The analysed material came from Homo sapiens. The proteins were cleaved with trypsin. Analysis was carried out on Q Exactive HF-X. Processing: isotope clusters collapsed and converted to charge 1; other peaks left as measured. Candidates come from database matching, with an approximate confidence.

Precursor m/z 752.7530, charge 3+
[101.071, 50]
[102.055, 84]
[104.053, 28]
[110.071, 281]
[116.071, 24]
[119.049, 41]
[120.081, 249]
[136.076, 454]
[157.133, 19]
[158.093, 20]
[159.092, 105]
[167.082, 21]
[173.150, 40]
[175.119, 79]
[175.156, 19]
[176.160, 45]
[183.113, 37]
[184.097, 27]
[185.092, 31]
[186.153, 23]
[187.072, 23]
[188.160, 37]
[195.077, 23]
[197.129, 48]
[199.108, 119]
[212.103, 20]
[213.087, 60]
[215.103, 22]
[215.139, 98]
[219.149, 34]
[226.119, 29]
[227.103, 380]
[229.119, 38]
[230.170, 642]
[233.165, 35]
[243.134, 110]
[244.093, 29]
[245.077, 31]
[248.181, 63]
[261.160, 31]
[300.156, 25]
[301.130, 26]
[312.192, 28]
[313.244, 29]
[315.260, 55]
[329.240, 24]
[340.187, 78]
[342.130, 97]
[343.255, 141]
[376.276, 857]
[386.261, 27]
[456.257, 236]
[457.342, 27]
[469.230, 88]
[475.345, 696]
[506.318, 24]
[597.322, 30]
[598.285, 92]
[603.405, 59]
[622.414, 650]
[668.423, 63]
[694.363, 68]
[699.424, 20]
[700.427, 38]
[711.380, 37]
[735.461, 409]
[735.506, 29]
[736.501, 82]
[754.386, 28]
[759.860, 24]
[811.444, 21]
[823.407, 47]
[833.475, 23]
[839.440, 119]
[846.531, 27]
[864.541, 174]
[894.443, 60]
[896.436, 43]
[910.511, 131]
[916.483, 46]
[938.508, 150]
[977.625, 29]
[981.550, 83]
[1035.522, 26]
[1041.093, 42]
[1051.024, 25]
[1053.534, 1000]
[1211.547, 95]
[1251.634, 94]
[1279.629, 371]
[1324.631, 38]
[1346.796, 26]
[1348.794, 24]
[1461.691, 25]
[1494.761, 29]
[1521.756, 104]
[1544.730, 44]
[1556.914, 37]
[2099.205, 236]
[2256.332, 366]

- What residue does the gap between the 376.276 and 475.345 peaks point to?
  Difference 99.069, in line with valine (V) (residue mass 99.068).

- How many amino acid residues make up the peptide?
  It has 18 residues.

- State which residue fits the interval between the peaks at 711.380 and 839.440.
  With a residue mass of 128.059, glutamine (Q) matches the gap of 128.060.

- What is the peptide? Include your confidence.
  [+42.0106]-SGLRPGTQVDPEIELFVK[+229.1629] (confidence 0.99)

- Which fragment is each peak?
  - y1+, 376.28
- y2+, 475.35
- y3+, 622.41
- y5+, 864.54
- y6+, 977.63
- b2+, 187.07
- b3+, 300.16
- b4+, 456.26
- b7+, 711.38
- b8+, 839.44
- b9+, 938.51
- b10+, 1053.53
- b12+, 1279.63
- b14+, 1521.76
- y5-H2O+, 846.53
- b10-H2O+, 1035.52
- a1+, 102.06
- a8+, 811.44
- a9+, 910.51
- a12+, 1251.63
- int(DP-CO), 185.09
- int(PE-CO), 199.11
- int(DP), 213.09
- int(VD), 215.10
- int(EI-CO), 215.14
- int(PE), 227.10
- int(LF-CO), 233.17
- int(EI), 243.13
- int(LF), 261.16
- int(PEI), 340.19
- int(DPE), 342.13
- int(PEIE), 469.23
- int(PGTQVD), 598.29
- imm. Q, 101.07
- imm. F, 120.08
- intact tag, 230.17

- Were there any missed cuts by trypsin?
  None.

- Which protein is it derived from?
  Chloride intracellular channel protein 2 (CLIC2, O15247), residues 2 to 19.